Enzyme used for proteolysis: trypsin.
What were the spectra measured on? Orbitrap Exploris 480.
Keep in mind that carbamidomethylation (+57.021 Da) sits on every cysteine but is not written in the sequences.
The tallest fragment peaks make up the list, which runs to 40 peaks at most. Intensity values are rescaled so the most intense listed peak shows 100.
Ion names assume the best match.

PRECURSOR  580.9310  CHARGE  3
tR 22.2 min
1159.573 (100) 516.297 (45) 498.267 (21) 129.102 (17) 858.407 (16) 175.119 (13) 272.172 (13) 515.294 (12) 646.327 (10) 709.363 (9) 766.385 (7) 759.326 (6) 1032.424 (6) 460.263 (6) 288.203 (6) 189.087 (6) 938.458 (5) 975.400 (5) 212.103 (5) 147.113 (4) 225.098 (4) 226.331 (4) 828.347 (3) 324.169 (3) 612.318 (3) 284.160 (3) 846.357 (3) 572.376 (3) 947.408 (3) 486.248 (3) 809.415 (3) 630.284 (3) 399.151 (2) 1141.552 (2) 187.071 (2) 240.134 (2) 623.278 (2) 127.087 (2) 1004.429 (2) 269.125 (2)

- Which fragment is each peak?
  175.12 = y1+ | 189.09 = a2+ | 269.13 = internal GPN | 272.17 = y2+ | 498.27 = y4+ | 630.28 = b6+ | 709.36 = y6+ | 759.33 = b7+ | 766.39 = y7+ | 828.35 = b8-H2O+ | 846.36 = b8+ | 947.41 = a9+ | 975.40 = b9+ | 1004.43 = a10+ | 1032.42 = b10+

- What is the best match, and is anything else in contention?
  ESRAEGESEGPNPEPR 0.99

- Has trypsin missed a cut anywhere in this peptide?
  Number missed: 1, directly after R3.

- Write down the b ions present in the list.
  b6, b7, b8, b9 and b10.

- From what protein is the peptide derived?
  Serine and arginine rich splicing factor 4 (Srsf4, G3V798), residues 420 to 435.